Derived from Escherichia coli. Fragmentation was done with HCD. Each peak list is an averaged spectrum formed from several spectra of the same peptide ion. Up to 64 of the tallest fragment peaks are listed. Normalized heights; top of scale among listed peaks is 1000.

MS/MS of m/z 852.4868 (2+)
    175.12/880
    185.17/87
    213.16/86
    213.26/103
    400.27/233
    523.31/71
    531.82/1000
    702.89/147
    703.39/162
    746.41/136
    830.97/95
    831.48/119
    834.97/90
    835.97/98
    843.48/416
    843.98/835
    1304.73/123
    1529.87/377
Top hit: VLTGGVDANALHRPKR
Confidence: 90%
Modified residues: none
Formula: C73H126N26O21
Monoisotopic mass: 1702.9591 Da
Matched intensity: 81%
Cleavages seen: 4 of 15
From protein: Transcription termination factor Rho (rho, P0AG30)
Protein positions: 284-299
Organism: Escherichia coli
Explained peaks: y(1) at 175.12; a(2) at 185.17; b(2) at 213.16; y(3) at 400.27; y(9)-NH3++ at 523.31; y(9)++ at 531.82; y(14)++ at 746.41; precursor-H2O++ at 843.48; precursor-NH3++ at 843.98; b(15) at 1529.87